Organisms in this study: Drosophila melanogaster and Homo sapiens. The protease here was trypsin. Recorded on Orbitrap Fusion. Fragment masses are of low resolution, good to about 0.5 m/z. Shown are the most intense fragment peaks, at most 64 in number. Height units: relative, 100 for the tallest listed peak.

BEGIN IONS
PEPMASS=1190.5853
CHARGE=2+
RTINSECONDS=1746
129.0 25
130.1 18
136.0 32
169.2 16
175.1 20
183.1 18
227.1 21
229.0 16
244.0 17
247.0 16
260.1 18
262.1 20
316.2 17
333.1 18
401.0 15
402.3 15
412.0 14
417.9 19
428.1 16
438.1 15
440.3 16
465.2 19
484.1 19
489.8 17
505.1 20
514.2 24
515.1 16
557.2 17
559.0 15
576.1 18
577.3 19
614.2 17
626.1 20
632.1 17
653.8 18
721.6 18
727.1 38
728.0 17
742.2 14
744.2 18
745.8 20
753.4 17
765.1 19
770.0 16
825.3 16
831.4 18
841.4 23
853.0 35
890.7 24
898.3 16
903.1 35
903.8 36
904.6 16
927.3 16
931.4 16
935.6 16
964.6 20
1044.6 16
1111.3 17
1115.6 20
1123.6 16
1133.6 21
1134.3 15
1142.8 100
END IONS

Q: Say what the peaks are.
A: 175.1 y1 | 244.0 b2-H2O | 262.1 b2 | 316.2 b3-NH3 | 333.1 b3 | 401.0 y3 | 514.2 y4 | 576.1 b5 | 727.1 b7-NH3 | 728.0 b7-NH3 M+1 | 742.2 y6 | 744.2 b7 | 825.3 b8-H2O | 903.1 y16²⁺ | 1044.6 y9 | 1133.6 y20²⁺

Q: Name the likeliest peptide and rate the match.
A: NFANEPAVM(ox)VC(cam)SNSTEVLLLR
Match confidence: firm
Runners-up: none